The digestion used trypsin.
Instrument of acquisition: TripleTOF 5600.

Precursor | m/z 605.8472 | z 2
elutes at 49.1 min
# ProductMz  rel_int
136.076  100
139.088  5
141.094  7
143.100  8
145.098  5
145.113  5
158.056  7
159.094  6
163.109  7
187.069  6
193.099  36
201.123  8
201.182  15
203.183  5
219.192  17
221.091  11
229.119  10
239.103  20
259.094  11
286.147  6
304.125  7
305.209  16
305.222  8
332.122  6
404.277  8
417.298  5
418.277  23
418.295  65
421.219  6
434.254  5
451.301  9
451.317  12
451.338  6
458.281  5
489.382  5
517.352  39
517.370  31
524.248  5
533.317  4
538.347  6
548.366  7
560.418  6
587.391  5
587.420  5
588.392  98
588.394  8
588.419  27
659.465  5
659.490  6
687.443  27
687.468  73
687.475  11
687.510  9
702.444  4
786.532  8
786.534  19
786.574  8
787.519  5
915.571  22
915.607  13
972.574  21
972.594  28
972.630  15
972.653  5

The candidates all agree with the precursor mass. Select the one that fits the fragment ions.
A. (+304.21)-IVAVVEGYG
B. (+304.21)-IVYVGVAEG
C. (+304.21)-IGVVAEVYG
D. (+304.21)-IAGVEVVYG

Answer: A
Matched b and y ions: 8 for A, 2 for B, 3 for C and 3 for D.

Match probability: 0.99
Fragment ions:
mz,ion
136.076,imm. Y
221.091,y(2)-H2O
239.103,y(2)
305.209,intact tag
418.295,b(1)
517.370,b(2)
560.418,a(3)
588.394,b(3)
687.468,b(4)
786.534,b(5)
915.571,b(6)
972.594,b(7)